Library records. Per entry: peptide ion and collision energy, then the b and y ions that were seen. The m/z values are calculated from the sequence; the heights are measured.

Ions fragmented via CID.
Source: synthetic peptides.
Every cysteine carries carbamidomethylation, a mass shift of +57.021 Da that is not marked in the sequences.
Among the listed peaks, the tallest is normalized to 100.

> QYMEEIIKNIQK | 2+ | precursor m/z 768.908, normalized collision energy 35
#1 275.171	21 (y2)
#2 292.129	9 (b2)
#3 372.242	10 (y6^2)
#4 388.255	12 (y3)
#5 423.170	14 (b3)
#6 428.784	1 (y7^2)
#7 493.306	17 (y8^2)
#8 502.298	93 (y4)
#9 518.263	2 (b8^2)
#10 552.212	10 (b4)
#11 557.827	6 (y9^2)
#12 575.284	4 (b9^2)
#13 623.347	55 (y10^2)
#14 630.393	90 (y5)
#15 631.826	43 (b10^2)
#16 681.255	15 (b5)
#17 695.855	21 (b11^2)
#18 704.879	29 (y11^2)
#19 743.477	100 (y6)
#20 794.339	29 (b6)
#21 856.561	52 (y7)
#22 907.423	31 (b7)
#23 985.604	46 (y8)
#24 1035.518	14 (b8)
#25 1114.647	42 (y9)
#26 1149.561	8 (b9)
#27 1245.687	67 (y10)
#28 1262.645	21 (b10)
#29 1390.703	18 (b11)
#30 1408.750	2 (y11)

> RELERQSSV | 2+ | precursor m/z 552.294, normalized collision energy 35
#1 205.118	12 (y2)
#2 286.151	28 (b2)
#3 292.150	4 (y3)
#4 342.693	35 (b5^2)
#5 399.235	20 (b3)
#6 406.722	27 (b6^2)
#7 420.209	7 (y4)
#8 450.238	27 (b7^2)
#9 474.243	4 (y8^2)
#10 493.754	37 (b8^2)
#11 528.278	100 (b4)
#12 576.310	77 (y5)
#13 684.379	22 (b5)
#14 705.353	7 (y6)
#15 818.437	45 (y7)
#16 947.479	35 (y8)

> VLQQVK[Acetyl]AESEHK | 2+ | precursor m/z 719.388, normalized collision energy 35
#1 213.160	3 (b2)
#2 284.172	8 (y2)
#3 341.218	10 (b3)
#4 369.729	3 (b6^2)
#5 413.214	5 (y3)
#6 435.719	2 (y7^2)
#7 469.277	17 (b4)
#8 469.769	2 (b8^2)
#9 485.254	2 (y8^2)
#10 500.246	33 (y4)
#11 513.285	1 (b9^2)
#12 549.283	4 (y9^2)
#13 568.345	22 (b5)
#14 613.312	40 (y10^2)
#15 629.289	26 (y5)
#16 646.336	4 (b11^2)
#17 669.854	28 (y11^2)
#18 700.326	59 (y6)
#19 738.451	14 (b6)
#20 809.488	10 (b7)
#21 870.432	100 (y7)
#22 938.531	20 (b8)
#23 969.500	41 (y8)
#24 1025.563	4 (b9)
#25 1097.559	42 (y9)
#26 1154.605	4 (b10)
#27 1225.617	12 (y10)
#28 1291.664	13 (b11)

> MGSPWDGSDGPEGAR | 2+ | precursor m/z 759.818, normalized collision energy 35
#1 303.178	3 (y3)
#2 529.273	4 (y5)
#3 559.233	3 (b5)
#4 573.744	2 (y11^2)
#5 586.294	26 (y6)
#6 622.271	100 (y12^2)
#7 665.787	24 (y13^2)
#8 674.260	16 (b6)
#9 694.297	4 (y14^2)
#10 701.321	10 (y7)
#11 731.282	3 (b7)
#12 788.353	6 (y8)
#13 818.314	2 (b8)
#14 845.375	35 (y9)
#15 933.341	10 (b9)
#16 960.402	22 (y10)
#17 990.362	1 (b10)
#18 1146.481	6 (y11)
#19 1216.458	3 (b12)
#20 1243.534	7 (y12)
#21 1344.516	2 (b14)

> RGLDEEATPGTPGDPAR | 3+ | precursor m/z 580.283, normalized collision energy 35
#1 175.119	1 (y1)
#2 258.132	2 (y5^2)
#3 306.659	21 (y6^2)
#4 327.214	1 (b3)
#5 343.209	15 (y3)
#6 357.182	4 (y7^2)
#7 386.185	7 (b7^2)
#8 434.220	100 (y9^2)
#9 436.709	41 (b8^2)
#10 442.241	4 (b4)
#11 458.236	4 (y4)
#12 485.235	12 (b9^2)
#13 513.746	9 (b10^2)
#14 515.257	9 (y5)
#15 520.262	4 (y11^2)
#16 564.270	67 (b11^2)
#17 571.283	91 (b5)
#18 612.310	51 (y6)
#19 612.796	14 (b12^2)
#20 641.307	2 (b13^2)
#21 649.305	1 (y13^2)
#22 698.821	9 (b14^2)
#23 700.326	10 (b6)
#24 706.818	2 (y14^2)
#25 713.358	7 (y7)
#26 747.347	5 (b15^2)
#27 763.360	3 (y15^2)
#28 770.379	8 (y8)
#29 771.363	20 (b7)
#30 782.866	2 (b16^2)
#31 867.432	27 (y9)
#32 872.411	87 (b8)
#33 1127.533	6 (b11)

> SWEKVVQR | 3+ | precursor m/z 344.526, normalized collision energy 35
#1 175.119	6 (y1)
#2 201.627	3 (y3^2)
#3 251.161	3 (y4^2)
#4 266.132	1 (b4^2)
#5 274.119	30 (b2)
#6 303.178	10 (y2)
#7 315.208	6 (y5^2)
#8 315.666	7 (b5^2)
#9 365.200	2 (b6^2)
#10 379.730	100 (y6^2)
#11 402.246	8 (y3)
#12 403.161	3 (b3)
#13 429.229	1 (b7^2)
#14 472.769	17 (y7^2)
#15 501.314	4 (y4)
#16 531.256	1 (b4)
#17 630.325	2 (b5)